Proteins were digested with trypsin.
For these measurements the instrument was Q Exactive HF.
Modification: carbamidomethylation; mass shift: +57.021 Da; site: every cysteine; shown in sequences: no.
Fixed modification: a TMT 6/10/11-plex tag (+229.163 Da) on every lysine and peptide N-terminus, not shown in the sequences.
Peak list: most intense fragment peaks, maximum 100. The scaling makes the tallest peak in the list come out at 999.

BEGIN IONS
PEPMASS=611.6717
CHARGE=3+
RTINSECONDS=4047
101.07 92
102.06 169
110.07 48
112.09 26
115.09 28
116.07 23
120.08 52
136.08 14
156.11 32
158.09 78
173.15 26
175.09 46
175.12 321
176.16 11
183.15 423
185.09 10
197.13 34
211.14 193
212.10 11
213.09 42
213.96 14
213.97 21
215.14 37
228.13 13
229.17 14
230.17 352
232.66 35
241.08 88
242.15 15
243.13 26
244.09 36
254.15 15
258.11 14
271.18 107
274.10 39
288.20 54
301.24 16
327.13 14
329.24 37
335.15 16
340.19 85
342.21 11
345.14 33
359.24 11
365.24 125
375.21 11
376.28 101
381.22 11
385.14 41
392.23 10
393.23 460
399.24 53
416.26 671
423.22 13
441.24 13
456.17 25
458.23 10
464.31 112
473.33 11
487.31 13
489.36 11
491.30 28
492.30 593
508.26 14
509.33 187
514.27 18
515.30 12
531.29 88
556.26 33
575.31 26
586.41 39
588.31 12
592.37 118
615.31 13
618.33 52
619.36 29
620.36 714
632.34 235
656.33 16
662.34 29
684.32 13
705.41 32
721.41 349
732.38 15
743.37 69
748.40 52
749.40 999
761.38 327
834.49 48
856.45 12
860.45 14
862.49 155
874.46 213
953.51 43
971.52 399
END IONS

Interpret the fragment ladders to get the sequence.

With m/z 611.6717 and charge 3+, the precursor has a neutral mass of 1831.993 Da.

y ladder (C-terminus first), start = water + proton (19.018):
y1 175.12: +156.10 = R
y2 288.20: +113.08 = L/I
y3 359.24: +71.04 = A
y4 416.26: +57.02 = G
y5 531.29: +115.03 = D
y6 632.34: +101.05 = T
y7 761.38: +129.04 = E
y8 874.46: +113.08 = L/I
y9 971.52: +97.06 = P
Last y -> MH+ (whole peptide): 861.48 = a stretch of undetermined residues

Series: b; read from: N-terminus; start: a proton (1.007):
b1 393.23: +392.22 = Y with the terminal +229.16
b2 492.30: +99.07 = V
b3 620.36: +128.06 = Q
b4 749.40: +129.04 = E
b5 862.49: +113.09 = L/I

It matches YVQELPLETDGALR, which is 1831.988 Da by calculation. The steps do not tell L from I, so the letters chosen there are not shown by the ladders.

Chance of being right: 99%
Explained peaks: y1 175.12, y2 288.20, y3 359.24, y4 416.26, y5 531.29, y6 632.34, y7 761.38, y8 874.46, y9 971.52, b1 393.23, b2 492.30, b3 620.36, b4 749.40, b5 862.49, y1-NH3 158.09, y2-NH3 271.18, y3-NH3 342.21, y4-NH3 399.24, y5-NH3 514.27, y6-NH3 615.31, y7-H2O 743.37, y8-H2O 856.45, y9-H2O 953.51, b4-NH3 732.38, a1 365.24, a2 464.31, a3 592.37, a4 721.41, a5 834.49, internal LP-CO 183.15, internal LP 211.14, internal EL-CO 215.14, internal VQ 228.13, internal GAL 242.15, internal EL 243.13, internal DGA 244.09, internal QE 258.11, internal TDG 274.10, internal ELP 340.19, internal TDGA 345.14, internal PLET 441.24, internal PLETD 556.26, Q immonium 101.07, E immonium 102.06, R-NH3 immonium 112.09, Y immonium 136.08, intact tag 230.17